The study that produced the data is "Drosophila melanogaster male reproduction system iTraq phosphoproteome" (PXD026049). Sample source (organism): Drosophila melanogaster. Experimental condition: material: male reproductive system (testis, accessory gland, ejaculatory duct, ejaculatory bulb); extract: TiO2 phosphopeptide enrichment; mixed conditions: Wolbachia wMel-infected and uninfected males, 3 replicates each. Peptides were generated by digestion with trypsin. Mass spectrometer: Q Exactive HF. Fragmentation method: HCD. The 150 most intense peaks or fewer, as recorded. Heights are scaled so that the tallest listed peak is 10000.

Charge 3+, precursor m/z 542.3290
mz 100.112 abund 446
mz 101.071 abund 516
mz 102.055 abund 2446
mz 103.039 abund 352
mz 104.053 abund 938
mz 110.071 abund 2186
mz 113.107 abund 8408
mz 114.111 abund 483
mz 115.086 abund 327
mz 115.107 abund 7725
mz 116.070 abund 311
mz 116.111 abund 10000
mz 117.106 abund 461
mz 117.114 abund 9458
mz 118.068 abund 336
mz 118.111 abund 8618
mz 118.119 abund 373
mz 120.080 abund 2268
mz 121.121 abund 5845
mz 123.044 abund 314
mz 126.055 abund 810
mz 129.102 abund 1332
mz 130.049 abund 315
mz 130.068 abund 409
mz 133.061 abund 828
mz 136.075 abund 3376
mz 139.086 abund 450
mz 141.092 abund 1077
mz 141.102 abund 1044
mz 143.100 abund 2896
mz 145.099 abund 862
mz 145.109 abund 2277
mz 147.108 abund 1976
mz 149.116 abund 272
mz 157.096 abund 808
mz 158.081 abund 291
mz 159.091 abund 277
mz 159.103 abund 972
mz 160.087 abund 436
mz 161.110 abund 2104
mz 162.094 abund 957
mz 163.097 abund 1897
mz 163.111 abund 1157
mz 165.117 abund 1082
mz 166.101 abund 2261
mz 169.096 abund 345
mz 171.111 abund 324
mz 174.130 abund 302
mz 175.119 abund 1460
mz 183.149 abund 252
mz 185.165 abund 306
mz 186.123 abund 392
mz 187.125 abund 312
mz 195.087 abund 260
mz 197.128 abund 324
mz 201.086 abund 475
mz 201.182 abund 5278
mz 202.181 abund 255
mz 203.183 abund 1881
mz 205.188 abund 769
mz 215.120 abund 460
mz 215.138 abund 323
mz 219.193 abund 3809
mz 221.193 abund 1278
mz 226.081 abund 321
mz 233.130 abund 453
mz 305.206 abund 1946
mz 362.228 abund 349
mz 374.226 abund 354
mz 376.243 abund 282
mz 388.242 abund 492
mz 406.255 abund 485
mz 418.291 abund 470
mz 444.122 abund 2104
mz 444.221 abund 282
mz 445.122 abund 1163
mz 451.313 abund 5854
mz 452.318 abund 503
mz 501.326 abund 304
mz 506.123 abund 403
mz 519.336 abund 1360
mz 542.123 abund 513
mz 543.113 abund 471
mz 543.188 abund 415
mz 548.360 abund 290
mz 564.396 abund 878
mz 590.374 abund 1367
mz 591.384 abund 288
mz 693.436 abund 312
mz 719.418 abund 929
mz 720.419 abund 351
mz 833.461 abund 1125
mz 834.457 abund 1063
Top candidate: [+304.2054]-TLAENVELK[+304.2054]
Certainty: 99%
Next best: none
Mods: an iTRAQ 8-plex tag on the N-terminus and an iTRAQ 8-plex tag on K9; Elemental formula: C58[13C]14H125N17[15N]2O22; Cleavages seen: 8 of 8; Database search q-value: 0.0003; Protein match: Serine hydroxymethyltransferase (Shmt, Q9W457); Position in protein: 504-512; Measured neutral mass: 1623.965 Da; Order not shown by the fragments: none
Matched peaks: 116.111 [reporter] | 117.114 [reporter] | 118.111 [reporter] | 113.107 [reporter] | 115.107 [reporter] | 451.313 [y1] | 121.121 [reporter] | 102.055 [imm. E] | 305.206 [intact tag] | 590.374 [b3] | 519.336 [b2] | 833.461 [b5] | 834.457 [b5 isotope] | 719.418 [b4] | 564.396 [y2] | 452.318 [y1 isotope] | 388.242 [y4-NH3++] | 406.255 [b1] | 114.111 [reporter] | 117.106 [reporter] | 118.119 [reporter] | 720.419 [b4 isotope] | 693.436 [y3] | 501.326 [b2-H2O]